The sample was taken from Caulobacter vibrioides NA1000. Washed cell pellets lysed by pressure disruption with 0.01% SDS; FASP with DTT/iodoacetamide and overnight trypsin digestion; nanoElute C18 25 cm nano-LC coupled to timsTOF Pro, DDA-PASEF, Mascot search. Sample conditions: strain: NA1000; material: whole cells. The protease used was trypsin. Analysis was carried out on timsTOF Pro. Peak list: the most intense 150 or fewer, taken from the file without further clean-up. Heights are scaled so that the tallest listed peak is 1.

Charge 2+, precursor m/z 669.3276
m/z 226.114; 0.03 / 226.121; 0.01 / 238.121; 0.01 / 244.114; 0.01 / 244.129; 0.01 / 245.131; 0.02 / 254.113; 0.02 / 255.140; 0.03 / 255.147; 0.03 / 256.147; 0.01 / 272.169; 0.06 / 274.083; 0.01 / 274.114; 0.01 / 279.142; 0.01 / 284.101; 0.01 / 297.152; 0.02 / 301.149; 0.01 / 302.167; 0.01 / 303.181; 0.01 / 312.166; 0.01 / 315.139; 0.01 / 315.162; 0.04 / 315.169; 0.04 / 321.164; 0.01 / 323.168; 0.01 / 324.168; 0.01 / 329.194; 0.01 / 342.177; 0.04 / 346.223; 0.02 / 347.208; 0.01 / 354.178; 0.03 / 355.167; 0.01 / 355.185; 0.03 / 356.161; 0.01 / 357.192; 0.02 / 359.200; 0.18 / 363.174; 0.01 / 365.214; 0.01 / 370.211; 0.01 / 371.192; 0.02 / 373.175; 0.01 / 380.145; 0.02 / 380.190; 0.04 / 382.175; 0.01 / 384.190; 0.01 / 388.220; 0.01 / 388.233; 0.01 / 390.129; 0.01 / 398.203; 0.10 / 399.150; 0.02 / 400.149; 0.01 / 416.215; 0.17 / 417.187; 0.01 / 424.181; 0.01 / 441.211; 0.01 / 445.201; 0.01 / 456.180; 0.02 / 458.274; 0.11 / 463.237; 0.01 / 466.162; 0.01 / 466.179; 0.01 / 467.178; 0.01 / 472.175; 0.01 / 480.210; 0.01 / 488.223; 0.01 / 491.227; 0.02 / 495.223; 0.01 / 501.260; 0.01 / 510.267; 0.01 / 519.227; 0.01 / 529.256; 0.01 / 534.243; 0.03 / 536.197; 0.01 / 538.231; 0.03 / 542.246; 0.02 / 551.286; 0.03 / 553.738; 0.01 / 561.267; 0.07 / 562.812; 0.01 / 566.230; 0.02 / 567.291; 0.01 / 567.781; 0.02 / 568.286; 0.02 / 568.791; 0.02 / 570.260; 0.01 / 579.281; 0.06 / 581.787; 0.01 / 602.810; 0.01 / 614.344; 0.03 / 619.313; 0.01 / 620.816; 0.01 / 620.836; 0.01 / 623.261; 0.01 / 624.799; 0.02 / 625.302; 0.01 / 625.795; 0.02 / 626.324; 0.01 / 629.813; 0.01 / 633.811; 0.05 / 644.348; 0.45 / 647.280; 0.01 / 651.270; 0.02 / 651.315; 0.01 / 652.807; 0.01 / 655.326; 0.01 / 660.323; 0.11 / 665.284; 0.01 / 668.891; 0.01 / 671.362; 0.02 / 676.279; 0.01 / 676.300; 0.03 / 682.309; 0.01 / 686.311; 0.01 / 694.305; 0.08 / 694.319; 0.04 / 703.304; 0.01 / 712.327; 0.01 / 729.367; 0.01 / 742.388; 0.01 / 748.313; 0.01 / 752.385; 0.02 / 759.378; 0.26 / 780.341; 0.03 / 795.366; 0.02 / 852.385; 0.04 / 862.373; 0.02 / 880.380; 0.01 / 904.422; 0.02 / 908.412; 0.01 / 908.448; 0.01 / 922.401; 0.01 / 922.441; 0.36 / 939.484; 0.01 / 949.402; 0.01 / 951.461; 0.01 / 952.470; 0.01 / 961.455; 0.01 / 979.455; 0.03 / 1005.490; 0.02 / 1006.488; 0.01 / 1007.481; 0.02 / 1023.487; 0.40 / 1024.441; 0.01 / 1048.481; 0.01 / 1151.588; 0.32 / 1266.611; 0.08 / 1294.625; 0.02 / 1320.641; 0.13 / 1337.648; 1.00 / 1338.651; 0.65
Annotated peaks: y(2) = 272.17, y(3) = 359.20, y(4) = 458.27, y(5) = 644.35, y(6) = 759.38, y(6)(2+) = 380.19, y(7) = 922.44, y(8) = 1023.49, y(9) = 1151.59, y(10) = 1266.61, y(10)(2+) = 633.81, b(3) = 315.17, b(4) = 416.22, b(5) = 579.28, b(6) = 694.31, b(7) = 880.38, b(8) = 979.46, y(2)-17 = 255.15, y(3)-17 = 342.18, y(6)-18(2+) = 371.19, y(7)-18 = 904.42, y(8)-18 = 1005.49, y(9)-18(2+) = 567.29, y(9)-17(2+) = 567.78, y(10)-18(2+) = 624.80, b(3)-18 = 297.15, b(4)-18 = 398.20, b(5)-18 = 561.27, b(6)-18 = 676.30, b(7)-18 = 862.37, b(8)-18 = 961.46, b(9)-18 = 1048.48, a(4) = 388.22, a(5) = 551.29, a(7) = 852.39, a(8) = 951.46, precursor-18(2+) = 660.32, precursor = 1337.65, int DK = 244.13, int TYD = 380.15, y(2)-17 13C = 256.15, y(9)-17(2+) 13C = 568.29, y(9)-17(2+) 13C2 = 568.79, y(10)-18(2+) 13C = 625.30, y(8)-18 13C = 1006.49, precursor 13C = 1338.65
Proposed peptide: ADKTYDWVSPR
Confidence: near certain
Theoretical neutral mass: 1336.6412 Da
Error: -0.4 ppm
Bond coverage: 9 of 10
Protein match: TonB dependent receptor (CCNA_03615, A0A0H3CDK2)
Species: Caulobacter vibrioides
Neutral mass: 1336.641 Da
Residues whose order the peaks leave open: P10-R11